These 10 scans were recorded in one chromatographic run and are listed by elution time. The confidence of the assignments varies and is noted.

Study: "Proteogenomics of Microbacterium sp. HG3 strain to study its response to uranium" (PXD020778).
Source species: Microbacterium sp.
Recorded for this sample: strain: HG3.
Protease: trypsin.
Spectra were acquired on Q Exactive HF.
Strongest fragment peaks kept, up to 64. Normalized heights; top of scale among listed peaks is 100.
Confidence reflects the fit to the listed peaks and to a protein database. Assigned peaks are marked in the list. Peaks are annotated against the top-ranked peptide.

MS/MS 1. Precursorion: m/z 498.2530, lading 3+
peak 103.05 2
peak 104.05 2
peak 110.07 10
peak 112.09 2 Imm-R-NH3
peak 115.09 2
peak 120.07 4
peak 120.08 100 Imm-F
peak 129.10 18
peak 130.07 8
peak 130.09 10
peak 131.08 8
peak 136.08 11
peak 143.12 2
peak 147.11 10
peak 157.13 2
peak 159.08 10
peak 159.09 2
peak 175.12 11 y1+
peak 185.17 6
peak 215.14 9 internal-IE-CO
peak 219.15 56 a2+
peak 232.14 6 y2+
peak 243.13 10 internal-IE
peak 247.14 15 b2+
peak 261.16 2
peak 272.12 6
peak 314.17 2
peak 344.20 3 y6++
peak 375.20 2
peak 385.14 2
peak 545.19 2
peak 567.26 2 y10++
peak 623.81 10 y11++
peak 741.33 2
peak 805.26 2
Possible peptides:
#1 FVIESDDGEIRGR: probable, 90%

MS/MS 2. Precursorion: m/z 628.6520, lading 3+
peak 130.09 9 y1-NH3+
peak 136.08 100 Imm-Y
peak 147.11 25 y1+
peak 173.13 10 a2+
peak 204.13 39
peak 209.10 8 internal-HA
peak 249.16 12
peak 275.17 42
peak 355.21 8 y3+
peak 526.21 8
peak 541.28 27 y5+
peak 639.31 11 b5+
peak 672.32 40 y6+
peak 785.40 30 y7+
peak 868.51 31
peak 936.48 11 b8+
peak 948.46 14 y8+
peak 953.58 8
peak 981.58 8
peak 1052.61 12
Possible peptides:
#1 VTM(+15.99)KYPSIYLMGEHAK: probable, 90%

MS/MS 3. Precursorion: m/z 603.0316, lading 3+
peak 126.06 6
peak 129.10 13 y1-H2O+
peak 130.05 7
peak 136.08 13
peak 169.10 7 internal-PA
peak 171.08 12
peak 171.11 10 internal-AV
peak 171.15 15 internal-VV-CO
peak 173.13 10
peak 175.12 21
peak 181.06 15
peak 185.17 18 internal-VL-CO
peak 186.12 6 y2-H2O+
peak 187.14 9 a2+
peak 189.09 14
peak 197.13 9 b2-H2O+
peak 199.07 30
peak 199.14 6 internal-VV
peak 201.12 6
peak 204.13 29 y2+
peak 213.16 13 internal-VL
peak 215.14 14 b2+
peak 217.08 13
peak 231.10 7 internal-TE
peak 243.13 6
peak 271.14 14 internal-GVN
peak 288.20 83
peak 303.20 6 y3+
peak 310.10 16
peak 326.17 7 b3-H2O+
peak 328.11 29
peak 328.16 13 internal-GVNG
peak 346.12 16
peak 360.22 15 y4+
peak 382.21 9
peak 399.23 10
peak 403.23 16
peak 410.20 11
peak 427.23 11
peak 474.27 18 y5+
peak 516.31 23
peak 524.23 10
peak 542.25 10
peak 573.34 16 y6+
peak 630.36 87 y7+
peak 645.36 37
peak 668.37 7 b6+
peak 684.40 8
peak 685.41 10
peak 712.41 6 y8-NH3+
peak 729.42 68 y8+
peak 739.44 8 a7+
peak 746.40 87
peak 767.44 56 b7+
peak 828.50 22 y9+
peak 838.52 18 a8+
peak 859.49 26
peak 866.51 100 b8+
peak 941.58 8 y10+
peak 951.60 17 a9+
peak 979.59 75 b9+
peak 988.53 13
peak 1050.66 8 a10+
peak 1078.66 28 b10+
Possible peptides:
#1 LTERPAVVLVVGVNGVGK: confident, 99%

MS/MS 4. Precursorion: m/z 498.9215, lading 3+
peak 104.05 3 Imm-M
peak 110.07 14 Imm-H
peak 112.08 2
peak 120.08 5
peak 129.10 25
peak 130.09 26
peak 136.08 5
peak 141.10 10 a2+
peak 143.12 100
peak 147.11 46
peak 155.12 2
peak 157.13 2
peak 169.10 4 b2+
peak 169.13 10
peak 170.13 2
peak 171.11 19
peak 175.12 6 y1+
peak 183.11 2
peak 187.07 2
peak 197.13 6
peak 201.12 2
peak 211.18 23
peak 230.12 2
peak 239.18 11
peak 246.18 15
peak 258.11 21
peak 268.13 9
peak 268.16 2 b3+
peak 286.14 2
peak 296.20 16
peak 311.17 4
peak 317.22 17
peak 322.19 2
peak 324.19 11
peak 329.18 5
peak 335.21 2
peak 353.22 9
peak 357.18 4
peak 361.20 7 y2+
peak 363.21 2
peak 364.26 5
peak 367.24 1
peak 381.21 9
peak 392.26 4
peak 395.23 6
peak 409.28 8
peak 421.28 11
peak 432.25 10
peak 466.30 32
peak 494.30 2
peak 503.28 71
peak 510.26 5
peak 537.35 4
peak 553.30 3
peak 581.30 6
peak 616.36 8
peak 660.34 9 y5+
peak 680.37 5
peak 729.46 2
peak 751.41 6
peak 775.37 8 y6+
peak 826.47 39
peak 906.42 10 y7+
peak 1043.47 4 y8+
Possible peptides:
#1 APVALHMDGLEWR: probable, 90%

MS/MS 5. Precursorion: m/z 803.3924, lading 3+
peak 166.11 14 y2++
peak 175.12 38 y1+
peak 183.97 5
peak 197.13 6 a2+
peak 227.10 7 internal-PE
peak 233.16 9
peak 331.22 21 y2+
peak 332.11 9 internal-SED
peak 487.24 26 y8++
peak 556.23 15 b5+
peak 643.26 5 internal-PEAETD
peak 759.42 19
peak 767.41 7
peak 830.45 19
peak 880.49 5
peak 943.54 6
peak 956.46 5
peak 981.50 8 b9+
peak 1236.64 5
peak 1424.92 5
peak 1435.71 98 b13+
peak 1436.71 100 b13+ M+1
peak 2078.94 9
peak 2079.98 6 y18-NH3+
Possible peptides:
#1 (-17.03)-QISEDLGVRPEIDPEAETDRR: probable, 90%

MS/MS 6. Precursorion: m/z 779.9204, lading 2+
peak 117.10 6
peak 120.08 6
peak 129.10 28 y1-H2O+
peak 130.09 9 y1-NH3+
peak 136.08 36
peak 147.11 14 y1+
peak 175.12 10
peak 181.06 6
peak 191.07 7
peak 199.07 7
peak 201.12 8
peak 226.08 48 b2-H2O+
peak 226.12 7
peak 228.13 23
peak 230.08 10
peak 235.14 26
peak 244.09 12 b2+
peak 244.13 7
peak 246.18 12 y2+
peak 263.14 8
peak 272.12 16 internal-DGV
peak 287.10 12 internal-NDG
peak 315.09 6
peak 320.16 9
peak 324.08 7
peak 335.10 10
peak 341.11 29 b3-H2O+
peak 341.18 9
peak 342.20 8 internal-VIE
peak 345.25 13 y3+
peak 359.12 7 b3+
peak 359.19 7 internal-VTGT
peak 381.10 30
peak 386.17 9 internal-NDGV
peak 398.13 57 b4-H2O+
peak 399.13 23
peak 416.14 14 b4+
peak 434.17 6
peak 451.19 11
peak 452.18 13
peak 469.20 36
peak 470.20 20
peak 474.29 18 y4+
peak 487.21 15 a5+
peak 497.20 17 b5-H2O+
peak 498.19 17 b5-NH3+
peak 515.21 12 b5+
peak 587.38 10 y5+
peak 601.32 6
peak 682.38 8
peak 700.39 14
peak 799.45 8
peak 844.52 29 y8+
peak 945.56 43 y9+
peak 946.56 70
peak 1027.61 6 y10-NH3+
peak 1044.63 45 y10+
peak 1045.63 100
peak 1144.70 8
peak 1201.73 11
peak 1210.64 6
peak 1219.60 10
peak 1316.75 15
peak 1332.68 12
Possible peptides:
#1 ENDGVVTGTVIEVVK: confident, 99%

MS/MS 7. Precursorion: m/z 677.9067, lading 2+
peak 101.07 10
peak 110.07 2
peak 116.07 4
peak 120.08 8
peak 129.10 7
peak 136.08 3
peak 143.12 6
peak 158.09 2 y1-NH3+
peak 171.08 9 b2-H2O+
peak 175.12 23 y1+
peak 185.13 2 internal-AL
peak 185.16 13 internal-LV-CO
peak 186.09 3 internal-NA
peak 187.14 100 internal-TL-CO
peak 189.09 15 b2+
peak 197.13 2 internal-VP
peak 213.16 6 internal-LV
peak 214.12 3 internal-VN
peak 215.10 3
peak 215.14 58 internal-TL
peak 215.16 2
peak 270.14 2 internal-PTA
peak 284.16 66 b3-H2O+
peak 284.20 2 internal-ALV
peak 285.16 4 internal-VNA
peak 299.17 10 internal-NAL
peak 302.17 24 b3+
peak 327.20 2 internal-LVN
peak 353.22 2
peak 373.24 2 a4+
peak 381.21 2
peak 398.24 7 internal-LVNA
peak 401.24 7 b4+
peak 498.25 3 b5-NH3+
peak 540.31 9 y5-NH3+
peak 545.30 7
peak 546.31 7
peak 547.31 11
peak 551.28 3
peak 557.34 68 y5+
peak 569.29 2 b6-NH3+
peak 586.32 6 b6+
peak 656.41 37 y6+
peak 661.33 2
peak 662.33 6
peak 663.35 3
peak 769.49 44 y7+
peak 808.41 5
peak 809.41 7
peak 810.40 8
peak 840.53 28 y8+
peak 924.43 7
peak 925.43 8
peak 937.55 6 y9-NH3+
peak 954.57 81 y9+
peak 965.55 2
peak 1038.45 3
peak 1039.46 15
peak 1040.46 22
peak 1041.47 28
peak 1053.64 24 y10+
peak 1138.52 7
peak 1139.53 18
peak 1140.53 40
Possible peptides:
#1 STLVNALVPTALR: confident, 99%

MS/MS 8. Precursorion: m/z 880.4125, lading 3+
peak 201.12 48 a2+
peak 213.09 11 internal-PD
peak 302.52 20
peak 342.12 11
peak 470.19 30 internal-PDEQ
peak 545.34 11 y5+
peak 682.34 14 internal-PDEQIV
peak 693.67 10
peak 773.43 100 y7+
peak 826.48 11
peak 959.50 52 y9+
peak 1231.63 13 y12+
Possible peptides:
#1 DLPDEQIVYM(+15.99)STGSQGEPMAVLSR: possible, 60%
#2 another sequence or form: possible, 40%

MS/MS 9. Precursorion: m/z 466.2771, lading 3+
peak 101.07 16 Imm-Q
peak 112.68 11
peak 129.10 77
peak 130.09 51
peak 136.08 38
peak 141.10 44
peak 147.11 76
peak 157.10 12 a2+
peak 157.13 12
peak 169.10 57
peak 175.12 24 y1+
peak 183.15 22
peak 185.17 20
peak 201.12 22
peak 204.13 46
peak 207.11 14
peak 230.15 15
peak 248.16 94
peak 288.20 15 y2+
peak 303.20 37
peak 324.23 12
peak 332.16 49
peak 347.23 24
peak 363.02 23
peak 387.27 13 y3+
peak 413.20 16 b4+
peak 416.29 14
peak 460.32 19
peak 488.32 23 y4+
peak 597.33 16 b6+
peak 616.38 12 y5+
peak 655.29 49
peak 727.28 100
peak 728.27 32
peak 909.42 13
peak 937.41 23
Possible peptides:
#1 SPLDIALAQTVLR: probable, 90%

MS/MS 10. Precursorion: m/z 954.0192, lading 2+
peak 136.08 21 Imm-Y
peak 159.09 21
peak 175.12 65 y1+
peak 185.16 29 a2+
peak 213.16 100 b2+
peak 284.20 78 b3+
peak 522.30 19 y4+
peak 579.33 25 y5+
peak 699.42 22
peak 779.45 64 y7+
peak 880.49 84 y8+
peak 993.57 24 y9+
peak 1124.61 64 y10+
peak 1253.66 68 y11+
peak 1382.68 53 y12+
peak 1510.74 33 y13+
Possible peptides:
#1 LVALQEEMLTSLGLAYR: confident, 99%